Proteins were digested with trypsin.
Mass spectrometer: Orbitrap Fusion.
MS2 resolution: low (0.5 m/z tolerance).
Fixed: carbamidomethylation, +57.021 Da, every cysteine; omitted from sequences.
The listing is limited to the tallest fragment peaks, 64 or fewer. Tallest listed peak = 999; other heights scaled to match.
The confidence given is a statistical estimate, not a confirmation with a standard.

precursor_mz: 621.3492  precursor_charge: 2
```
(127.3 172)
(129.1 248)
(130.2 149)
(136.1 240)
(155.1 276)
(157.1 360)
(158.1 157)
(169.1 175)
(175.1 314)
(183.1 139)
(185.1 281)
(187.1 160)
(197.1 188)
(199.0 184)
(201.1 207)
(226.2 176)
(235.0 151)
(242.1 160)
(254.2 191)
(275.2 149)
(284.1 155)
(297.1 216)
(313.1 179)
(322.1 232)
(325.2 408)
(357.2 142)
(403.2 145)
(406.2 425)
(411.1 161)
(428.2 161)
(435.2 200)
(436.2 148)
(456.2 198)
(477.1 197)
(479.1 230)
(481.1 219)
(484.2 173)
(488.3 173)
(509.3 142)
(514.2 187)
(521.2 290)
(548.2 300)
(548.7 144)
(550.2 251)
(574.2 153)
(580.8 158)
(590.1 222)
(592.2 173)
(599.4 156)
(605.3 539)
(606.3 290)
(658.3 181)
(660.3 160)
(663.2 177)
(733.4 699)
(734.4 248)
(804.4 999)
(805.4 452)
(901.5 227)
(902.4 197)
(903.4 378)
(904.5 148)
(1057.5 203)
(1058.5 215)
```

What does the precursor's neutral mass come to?
A neutral mass of 1240.684 Da follows from (m/z − 1.00728) × 2.

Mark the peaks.
y1-H2O (129.1); a2 (157.1); b2 (185.1); y2-NH3 (201.1); b3 (242.1); y3 (275.2); y4 (406.2); b6 (509.3); y5 (521.2); y7 (733.4); y7+i (734.4); y8 (804.4); y8+i (805.4); y9 (903.4); y9+i (904.5); y11 (1057.5)

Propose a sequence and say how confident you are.
LAGPVAIVDMGAK (confident)

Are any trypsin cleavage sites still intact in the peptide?
No site was missed.

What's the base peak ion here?
Assignment for m/z 804.4: y8, i.e. the last 8 residues (AIVDMGAK), charge 1+.

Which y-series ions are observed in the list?
y3, y4, y5, y7, y8, y9 and y11.